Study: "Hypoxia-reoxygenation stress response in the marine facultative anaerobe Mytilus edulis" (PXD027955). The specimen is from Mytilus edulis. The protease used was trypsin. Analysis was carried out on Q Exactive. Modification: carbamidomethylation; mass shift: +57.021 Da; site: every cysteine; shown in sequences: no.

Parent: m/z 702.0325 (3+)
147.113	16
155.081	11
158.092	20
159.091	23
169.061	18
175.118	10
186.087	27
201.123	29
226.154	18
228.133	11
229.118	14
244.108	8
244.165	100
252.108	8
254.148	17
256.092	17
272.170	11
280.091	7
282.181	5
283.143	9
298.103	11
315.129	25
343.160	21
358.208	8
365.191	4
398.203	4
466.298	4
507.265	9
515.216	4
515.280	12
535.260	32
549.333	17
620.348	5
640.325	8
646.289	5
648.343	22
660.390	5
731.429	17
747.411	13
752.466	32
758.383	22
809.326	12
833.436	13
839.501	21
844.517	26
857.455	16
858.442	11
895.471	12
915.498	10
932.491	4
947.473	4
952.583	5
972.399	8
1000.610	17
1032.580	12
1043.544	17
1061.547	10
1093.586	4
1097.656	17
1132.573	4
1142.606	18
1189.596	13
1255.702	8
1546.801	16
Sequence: NAEPSVNHIVSVVGWGVDPK (prob. 99%)
PTMs: none
Elemental formula: C94H146N26O29
Calculated mass: 2103.0749 Da
Precursor mass error: +0.4 ppm
Matched intensity: 46%
Backbone bonds with an ion: 10 of 19
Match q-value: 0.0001
Protein's organism: Mytilus edulis
Assigned peaks:
147.113	16 <y1>
155.081	11 <?>
158.092	20 <a2>
159.091	23 <Imm-W>
169.061	18 <b2-NH3>
175.118	10 <?>
186.087	27 <b2>
201.123	29 <?>
226.154	18 <y2-H2O>
228.133	11 <?>
229.118	14 <?>
244.108	8 <?>
244.165	100 <y2>
252.108	8 <?>
254.148	17 <?>
256.092	17 <?>
272.170	11 <?>
280.091	7 <?>
282.181	5 <?>
283.143	9 <?>
298.103	11 <b3-NH3>
315.129	25 <b3>
343.160	21 <?>
358.208	8 <?>
365.191	4 <int NHI>
398.203	4 <int PSVN>
466.298	4 <?>
507.265	9 <?>
515.216	4 <?>
515.280	12 <y5>
535.260	32 <int PSVNH>
549.333	17 <?>
620.348	5 <?>
640.325	8 <?>
646.289	5 <?>
648.343	22 <int PSVNHI>
660.390	5 <?>
731.429	17 <?>
747.411	13 <?>
752.466	32 <?>
758.383	22 <y7>
809.326	12 <?>
833.436	13 <?>
839.501	21 <?>
844.517	26 <?>
857.455	16 <y8>
858.442	11 <?>
895.471	12 <y17++>
915.498	10 <?>
932.491	4 <?>
947.473	4 <?>
952.583	5 <?>
972.399	8 <?>
1000.610	17 <?>
1032.580	12 <?>
1043.544	17 <y10>
1061.547	10 <b10>
1093.586	4 <?>
1097.656	17 <?>
1132.573	4 <?>
1142.606	18 <y11>
1189.596	13 <?>
1255.702	8 <y12>
1546.801	16 <?>